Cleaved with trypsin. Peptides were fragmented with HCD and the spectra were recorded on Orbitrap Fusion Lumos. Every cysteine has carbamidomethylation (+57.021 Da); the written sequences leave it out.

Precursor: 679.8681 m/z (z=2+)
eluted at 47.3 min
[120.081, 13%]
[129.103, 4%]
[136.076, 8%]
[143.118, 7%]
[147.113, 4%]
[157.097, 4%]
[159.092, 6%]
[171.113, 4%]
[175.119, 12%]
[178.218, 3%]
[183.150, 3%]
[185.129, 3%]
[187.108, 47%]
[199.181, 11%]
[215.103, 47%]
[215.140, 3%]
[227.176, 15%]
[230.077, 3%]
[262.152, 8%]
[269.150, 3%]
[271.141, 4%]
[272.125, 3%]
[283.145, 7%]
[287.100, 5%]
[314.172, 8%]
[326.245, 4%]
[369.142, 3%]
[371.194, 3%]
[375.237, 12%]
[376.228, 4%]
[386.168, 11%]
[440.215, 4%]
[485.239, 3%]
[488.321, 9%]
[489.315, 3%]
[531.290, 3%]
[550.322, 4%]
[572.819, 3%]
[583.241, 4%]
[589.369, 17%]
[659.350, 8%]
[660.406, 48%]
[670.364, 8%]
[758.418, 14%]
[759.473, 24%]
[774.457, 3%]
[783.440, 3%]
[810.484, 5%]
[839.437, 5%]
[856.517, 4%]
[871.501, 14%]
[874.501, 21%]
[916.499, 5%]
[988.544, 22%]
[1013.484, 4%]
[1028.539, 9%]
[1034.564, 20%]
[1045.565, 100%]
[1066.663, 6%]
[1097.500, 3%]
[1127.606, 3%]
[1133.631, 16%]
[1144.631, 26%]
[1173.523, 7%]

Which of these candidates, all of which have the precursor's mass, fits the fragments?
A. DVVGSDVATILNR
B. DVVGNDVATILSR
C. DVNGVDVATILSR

Selected: B, DVVGNDVATILSR.

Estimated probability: 99%
Peak identities: y1 = 175.119; y2 = 262.152; y3 = 375.237; y4 = 488.321; y5 = 589.369; y6 = 660.406; y7 = 759.473; y8 = 874.501; y9 = 988.544; y10 = 1045.565; y11 = 1144.631; y11 2+ = 572.819; b2 = 215.103; b3 = 314.172; b4 = 371.194; b5 = 485.239; y10-NH3 = 1028.539; y11-NH3 = 1127.606; b6-NH3 = 583.241; a2 = 187.108; int(VG-CO) = 129.103; int(VA-CO) = 143.118; int(VG) = 157.097; int(VA) = 171.113; int(IL-CO) = 199.181; int(TI) = 215.140; int(IL) = 227.176; int(ND) = 230.077; int(VGN) = 271.141; int(GND) = 287.100; int(VGND) = 386.168